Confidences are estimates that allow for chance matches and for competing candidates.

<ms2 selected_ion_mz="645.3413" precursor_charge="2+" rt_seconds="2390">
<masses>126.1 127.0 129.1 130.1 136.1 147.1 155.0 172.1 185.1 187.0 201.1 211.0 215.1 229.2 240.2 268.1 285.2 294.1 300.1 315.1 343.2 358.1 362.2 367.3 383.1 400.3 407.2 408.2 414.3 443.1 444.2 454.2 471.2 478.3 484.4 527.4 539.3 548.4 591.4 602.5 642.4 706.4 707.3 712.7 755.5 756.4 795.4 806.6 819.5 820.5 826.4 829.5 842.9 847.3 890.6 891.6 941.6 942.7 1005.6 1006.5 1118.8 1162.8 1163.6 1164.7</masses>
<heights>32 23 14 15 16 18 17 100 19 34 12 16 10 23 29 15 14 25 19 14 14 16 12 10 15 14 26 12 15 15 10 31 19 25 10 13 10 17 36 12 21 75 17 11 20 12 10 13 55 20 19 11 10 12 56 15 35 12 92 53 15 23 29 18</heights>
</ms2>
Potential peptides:
1. GNIDAIDLALM[Oxidation]K (99%)
PTMs: oxidation on M11 | Formula: C55H96N14O19S | Share of listed intensity explained: 55% | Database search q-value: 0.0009 | Species: Ruminiclostridium cellulolyticum | Termini: one end was not made by the enzyme
Annotation:
129.1	y1-H2O
130.1	y1-NH3
147.1	y1
155.0	b2-NH3
172.1	b2
268.1	b3-NH3
285.2	b3
294.1	y2
383.1	b4-NH3
400.3	b4
407.2	y3
454.2	b5-NH3
471.2	b5
478.3	y4
591.4	y5
706.4	y6
707.3	y6 M+1
795.4	b8-NH3
819.5	y7
820.5	y7 M+1
890.6	y8
891.6	y8 M+1
1005.6	y9
1006.5	y9 M+1
1118.8	y10

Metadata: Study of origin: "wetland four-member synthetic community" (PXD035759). Experimental condition: organism: Ruminiclostridium cellulolyticum + Desulfovibrio vulgaris + Methanospirillum hungatei + Methanosaeta concilii; strain: H10 + Hildenborough + JF-1 + GP6; material: cells (quad-culture cell pellet); medium: modified VM medium with 10 g/L cellulose. Protease for the digest: trypsin. Acquisition: HCD on LTQ Orbitrap Elite. Low-resolution MS/MS; allow 0.5 m/z on fragment masses.